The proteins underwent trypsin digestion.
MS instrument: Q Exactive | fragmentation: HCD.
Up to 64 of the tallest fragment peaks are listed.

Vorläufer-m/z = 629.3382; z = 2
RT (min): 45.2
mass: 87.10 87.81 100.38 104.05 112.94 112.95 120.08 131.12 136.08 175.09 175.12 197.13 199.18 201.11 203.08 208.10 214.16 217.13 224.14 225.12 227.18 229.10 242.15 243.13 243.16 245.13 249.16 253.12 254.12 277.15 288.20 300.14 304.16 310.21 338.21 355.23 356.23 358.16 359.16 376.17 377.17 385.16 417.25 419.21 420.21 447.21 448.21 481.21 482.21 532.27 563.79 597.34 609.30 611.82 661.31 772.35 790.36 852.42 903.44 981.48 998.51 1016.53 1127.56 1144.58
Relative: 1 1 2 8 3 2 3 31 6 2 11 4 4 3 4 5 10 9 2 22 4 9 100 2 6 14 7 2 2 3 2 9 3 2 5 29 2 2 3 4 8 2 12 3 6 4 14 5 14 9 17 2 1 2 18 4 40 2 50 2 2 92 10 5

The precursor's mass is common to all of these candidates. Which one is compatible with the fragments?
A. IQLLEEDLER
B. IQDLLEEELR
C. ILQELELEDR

A; IQLLEEDLER.

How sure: 0.99
Peak assignments: 242.15: b(2); 1016.53: y(8); 903.44: y(7); 790.36: y(6); 355.23: b(3); 225.12: b(2)-NH3; 661.31: y(5); 563.79: y(9)-H2O(2+); 417.25: y(3); 175.12: y(1); 214.16: a(2); 1127.56: y(9)-NH3; 532.27: y(4); 1144.58: y(9); 338.21: b(3)-NH3; 199.18: internal LL-CO; 227.18: internal LL; 772.35: y(6)-H2O; 304.16: y(2); 358.16: internal EDL; 243.13: internal LE; 998.51: y(8)-H2O; 224.14: b(2)-H2O